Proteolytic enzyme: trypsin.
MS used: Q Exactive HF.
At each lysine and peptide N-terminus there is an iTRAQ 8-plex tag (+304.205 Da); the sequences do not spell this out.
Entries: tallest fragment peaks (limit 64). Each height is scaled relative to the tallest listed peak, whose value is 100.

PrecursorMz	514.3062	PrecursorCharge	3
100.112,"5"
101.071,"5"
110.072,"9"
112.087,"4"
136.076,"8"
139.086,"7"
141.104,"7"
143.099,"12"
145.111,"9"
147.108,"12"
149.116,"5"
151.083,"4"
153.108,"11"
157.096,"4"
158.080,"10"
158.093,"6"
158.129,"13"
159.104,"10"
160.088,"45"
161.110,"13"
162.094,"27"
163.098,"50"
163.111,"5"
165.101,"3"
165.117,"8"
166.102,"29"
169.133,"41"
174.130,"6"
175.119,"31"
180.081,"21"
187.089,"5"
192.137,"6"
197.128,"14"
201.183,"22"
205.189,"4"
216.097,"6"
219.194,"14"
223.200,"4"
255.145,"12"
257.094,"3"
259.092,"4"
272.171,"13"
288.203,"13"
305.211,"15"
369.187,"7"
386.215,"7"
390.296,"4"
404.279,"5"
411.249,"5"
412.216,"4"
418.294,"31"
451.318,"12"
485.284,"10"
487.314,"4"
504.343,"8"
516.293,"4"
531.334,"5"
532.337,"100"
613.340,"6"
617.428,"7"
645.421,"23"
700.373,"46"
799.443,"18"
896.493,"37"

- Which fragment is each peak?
  175.12  y1+
272.17  y2+
386.22  y3+
485.28  y4+
613.34  y5+
700.37  y6+
799.44  y7+
896.49  y8+
418.29  b1+
532.34  b2+
645.42  b3+
158.09  y1-NH3+
255.15  y2-NH3+
369.19  y3-NH3+
390.30  a1+
504.34  a2+
617.43  a3+
169.13  internal PV-CO
197.13  internal PV
216.10  internal SQ
412.22  internal PVSQ
101.07  immonium Q
112.09  immonium R-NH3
305.21  tag ion

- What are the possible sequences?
  * LNIPVSQVNPR (99%)

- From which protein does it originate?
  Sodium/potassium-transporting ATPase subunit alpha (A0A3Q1FJW8), residues 647 to 657; it is shared, with other genes numbering 2.

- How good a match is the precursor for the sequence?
  That is an error of -4.7 ppm, since the calculated m/z is 514.3086.